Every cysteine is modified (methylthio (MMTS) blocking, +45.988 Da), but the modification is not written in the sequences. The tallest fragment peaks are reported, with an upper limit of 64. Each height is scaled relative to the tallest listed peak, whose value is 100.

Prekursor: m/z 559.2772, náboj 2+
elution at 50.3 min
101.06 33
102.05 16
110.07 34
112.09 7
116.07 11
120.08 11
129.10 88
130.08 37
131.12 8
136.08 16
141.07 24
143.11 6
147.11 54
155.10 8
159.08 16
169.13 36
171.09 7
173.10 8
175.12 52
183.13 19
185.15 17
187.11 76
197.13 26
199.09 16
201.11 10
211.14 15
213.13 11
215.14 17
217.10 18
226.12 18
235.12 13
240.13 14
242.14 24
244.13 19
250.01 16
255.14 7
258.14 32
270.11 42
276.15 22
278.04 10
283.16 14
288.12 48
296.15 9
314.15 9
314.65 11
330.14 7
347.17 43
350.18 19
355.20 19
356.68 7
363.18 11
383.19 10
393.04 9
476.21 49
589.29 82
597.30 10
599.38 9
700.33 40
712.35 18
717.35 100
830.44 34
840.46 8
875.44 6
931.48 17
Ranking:
1) ADTLQIEGDR, probability 0.99
Elemental formula: C45H76N14O19 | Calculated mass: 1116.5411 Da | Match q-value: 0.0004 | Stretches of unproven order: A1-D2, G8-D9
Labelled peaks: y1 (175.12), y3 (347.17), y4 (476.21), y5 (589.29), y6 (717.35), y7 (830.44), y8 (931.48), b3 (288.12), y3-NH3 (330.14), y6-NH3 (700.33), y6-H2O++ (350.18), b3-H2O (270.11), b4-H2O (383.19), a2 (159.08), immonium E (102.05)

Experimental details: The sample was obtained from Campylobacter jejuni subsp. jejuni 81116. The protein sample was treated with trypsin for digestion. Acquired on Q Exactive.